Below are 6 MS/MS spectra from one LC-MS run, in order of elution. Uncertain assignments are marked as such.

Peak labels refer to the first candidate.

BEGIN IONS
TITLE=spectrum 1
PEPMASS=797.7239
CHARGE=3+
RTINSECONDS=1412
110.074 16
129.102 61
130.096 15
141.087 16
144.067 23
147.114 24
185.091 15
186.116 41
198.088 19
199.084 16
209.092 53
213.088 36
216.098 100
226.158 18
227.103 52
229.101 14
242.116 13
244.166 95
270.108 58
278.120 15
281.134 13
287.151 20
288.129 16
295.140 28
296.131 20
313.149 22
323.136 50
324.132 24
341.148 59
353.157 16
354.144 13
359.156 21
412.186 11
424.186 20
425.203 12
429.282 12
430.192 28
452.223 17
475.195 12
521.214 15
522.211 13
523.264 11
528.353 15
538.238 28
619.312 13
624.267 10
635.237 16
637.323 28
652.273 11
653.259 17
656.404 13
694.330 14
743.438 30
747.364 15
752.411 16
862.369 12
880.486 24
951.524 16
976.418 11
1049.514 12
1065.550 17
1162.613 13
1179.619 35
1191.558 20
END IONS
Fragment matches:
147.114,y1
244.166,y2
429.282,y4
528.353,y5
656.404,y7
743.438,y8
880.486,y9
951.524,y10
1179.619,y12
144.067,b1
359.156,b3
430.192,b4
129.102,y1-H2O
1162.613,y12-NH3
227.103,b2-H2O
341.148,b3-H2O
412.186,b4-H2O
624.267,b6-H2O
198.088,int(SGA-H2O)
216.098,int(SGA)
270.108,int(PDG)
353.157,int(AHSG)
110.074,imm H
Putative IDs:
  [Acetyl]-TTNAPDGATNNINNAHSGAVGKPK 99%

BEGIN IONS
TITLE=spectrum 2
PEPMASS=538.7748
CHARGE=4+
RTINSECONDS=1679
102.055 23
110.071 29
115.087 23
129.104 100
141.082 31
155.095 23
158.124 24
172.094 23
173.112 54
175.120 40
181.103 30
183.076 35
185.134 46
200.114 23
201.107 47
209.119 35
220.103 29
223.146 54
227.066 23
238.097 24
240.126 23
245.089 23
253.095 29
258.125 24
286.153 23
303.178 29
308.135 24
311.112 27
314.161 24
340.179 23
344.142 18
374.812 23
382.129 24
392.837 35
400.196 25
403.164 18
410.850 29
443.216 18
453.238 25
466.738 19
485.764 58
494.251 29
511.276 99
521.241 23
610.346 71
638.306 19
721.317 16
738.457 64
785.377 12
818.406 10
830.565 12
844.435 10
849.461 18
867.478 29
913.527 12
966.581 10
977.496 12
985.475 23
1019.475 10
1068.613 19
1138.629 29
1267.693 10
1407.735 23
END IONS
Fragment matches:
175.120,y1
303.178,y3
511.276,y5
610.346,y6
867.478,y8
1138.629,y11
1267.693,y12
286.153,y3-NH3
494.251,y5-NH3
849.461,y8-H2O
1407.735,y14-CH4SO
102.055,imm E
110.071,imm H
Putative IDs:
  LAEAQAPM[Oxidation]GEATVEKVHAAGR 90%

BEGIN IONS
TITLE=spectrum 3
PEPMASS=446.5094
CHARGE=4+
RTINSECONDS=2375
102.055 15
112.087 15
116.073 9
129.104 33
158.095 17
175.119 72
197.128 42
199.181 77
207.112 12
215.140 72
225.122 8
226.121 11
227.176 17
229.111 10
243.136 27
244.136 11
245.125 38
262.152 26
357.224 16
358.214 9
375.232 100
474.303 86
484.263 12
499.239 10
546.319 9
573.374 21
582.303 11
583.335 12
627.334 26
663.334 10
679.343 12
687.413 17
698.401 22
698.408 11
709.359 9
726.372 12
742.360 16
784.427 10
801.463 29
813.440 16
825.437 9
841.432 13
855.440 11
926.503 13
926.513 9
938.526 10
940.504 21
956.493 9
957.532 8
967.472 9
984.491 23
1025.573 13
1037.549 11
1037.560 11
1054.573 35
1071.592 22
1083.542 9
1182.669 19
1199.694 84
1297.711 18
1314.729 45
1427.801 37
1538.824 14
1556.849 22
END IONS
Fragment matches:
175.119,y1
262.152,y2
375.232,y3
474.303,y4
573.374,y5
687.413,y6
801.463,y7
1071.592,y9
1199.694,y10
1314.729,y11
1427.801,y12
1556.849,y13
227.176,b2
158.095,y1-NH3
244.136,y2-H2O
245.125,y2-NH3
357.224,y3-H2O
358.214,y3-NH3
784.427,y7-NH3
1054.573,y9-NH3
1182.669,y10-NH3
1297.711,y11-NH3
1538.824,y13-H2O
199.181,a2
484.263,int(RNNV)
499.239,int(NRNN)
102.055,imm E
112.087,imm R-NH3
Putative IDs:
  IIELDKNRNNVVLSR 99%

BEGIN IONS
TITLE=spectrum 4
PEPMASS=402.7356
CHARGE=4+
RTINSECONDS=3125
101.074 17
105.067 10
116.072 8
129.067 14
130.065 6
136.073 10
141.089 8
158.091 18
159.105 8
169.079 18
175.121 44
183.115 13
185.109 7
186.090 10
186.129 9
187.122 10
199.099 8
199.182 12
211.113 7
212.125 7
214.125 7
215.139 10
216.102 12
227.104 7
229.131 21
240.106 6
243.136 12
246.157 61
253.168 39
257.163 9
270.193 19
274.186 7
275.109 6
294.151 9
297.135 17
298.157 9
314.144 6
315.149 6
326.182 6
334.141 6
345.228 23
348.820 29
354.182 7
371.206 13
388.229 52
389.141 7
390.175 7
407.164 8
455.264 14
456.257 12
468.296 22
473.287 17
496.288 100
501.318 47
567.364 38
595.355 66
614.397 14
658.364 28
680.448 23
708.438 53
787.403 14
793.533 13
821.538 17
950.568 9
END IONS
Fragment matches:
175.121,y1
246.157,y2
345.228,y3
473.287,y4
658.364,y6
787.403,y7
270.193,b2
496.288,b4
595.355,b5
708.438,b6
821.538,b7
950.568,b8
158.091,y1-NH3
229.131,y2-NH3
456.257,y4-NH3
253.168,b2-NH3
468.296,a4
567.364,a5
680.448,a6
793.533,a7
215.139,int(LE-CO)
227.104,int(PE)
243.136,int(LE)
314.144,int(GQQ)
Putative IDs:
  LRPEVLLEGQQVAR 99%

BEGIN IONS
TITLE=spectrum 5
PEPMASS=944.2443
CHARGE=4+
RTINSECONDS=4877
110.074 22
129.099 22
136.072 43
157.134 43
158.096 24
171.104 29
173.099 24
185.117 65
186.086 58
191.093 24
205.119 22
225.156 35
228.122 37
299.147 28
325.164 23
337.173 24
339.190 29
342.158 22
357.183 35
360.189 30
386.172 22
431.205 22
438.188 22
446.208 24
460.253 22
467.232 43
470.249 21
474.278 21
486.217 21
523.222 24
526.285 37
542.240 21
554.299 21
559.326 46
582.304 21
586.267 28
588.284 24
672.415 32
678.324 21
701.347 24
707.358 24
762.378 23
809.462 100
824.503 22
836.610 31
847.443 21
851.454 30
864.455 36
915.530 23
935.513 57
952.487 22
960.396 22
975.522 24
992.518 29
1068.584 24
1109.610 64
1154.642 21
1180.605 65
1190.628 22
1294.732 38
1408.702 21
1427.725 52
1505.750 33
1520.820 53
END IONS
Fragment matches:
460.253,y4
559.326,y5
672.415,y6
809.462,y7
1180.605,y12
1520.820,y15
864.455,b9
935.513,b10
582.304,y12-NH3(2+)
1408.702,b15-H2O
157.134,a2
186.086,int(GAG)
110.074,imm H
Putative IDs:
  IASLEGGVHAVAFSSGQAATTNAILNLAGAGDHIVTSPR 60%

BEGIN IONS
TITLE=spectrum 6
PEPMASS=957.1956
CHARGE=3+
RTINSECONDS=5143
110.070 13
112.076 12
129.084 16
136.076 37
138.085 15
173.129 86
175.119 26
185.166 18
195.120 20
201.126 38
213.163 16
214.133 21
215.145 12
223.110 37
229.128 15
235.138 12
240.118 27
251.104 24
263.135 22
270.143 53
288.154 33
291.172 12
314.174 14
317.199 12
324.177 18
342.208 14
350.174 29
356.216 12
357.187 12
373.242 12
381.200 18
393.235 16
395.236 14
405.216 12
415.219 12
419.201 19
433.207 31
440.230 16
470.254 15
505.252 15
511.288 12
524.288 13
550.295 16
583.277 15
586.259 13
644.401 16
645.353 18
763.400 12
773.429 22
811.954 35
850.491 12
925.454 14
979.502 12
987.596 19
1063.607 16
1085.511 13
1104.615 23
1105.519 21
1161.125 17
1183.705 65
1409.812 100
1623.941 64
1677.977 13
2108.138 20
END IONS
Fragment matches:
175.119,y1
317.199,y3
644.401,y6
987.596,y9
1183.705,y11
1409.812,y13
811.954,y15(2+)
2108.138,y19
201.126,b2
288.154,b3
550.295,b5
229.128,y2-NH3
270.143,b3-H2O
433.207,b4-H2O
645.353,b6-H2O
1161.125,b21-H2O(2+)
173.129,a2
223.110,int(SY-CO)
251.104,int(SY)
350.174,int(SYV)
356.216,int(LEL)
136.076,imm Y
Putative IDs:
  SISYVLVEQLDGRPEPVTLELITAAR 90%

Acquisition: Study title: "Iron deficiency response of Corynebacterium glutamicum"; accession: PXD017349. The origin of the sample is Corynebacterium glutamicum ATCC 13032. The sample: strain: ATCC 13032; genotype: wild type; material: cells; medium: glucose minimal medium; time: late exponential phase; treatment: regular iron; dose: 36 µM iron. Enzyme: trypsin. MS instrument: TripleTOF 6600.